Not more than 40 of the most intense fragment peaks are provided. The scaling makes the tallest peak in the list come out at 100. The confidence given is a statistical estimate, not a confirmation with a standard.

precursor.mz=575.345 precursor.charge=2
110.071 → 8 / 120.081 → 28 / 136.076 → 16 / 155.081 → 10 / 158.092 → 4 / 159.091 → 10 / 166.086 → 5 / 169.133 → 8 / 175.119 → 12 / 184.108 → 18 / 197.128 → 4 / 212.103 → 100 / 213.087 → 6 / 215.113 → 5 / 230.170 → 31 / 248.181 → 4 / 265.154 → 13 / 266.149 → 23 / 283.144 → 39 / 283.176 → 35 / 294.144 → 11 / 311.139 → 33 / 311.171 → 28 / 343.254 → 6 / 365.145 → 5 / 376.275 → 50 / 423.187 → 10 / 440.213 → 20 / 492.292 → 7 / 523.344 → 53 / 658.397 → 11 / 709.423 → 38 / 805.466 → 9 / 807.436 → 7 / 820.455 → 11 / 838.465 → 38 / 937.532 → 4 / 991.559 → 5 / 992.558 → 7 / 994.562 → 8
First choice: (+229.16)-LSVEFLGR
Certainty: 99%
Bond coverage: 5 of 7; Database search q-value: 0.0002; Taxon: Oceanidesulfovibrio marinus; Observed mass: 1148.675 Da; Order taken from the database: S2-V3, L6-G7
Fragment assignments:
230.17	whole tag
120.08	imm F
311.17	y5^2
175.12	y1
658.40	b4
805.47	b5
492.29	y4
807.44	y7
343.25	b1
215.11	y2-NH3
158.09	y1-NH3

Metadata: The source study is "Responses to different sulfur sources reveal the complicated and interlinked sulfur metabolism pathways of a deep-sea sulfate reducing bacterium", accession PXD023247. Taxonomy: Oceanidesulfovibrio marinus. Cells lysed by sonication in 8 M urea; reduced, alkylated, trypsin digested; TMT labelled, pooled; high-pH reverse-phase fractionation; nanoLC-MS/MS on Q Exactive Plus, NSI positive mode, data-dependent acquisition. Experimental condition: run type: fraction series; strain: CS1; material: cells. The protease here was trypsin. The peptide ions were fragmented by HCD; the mass spectrometer was Q Exactive Plus.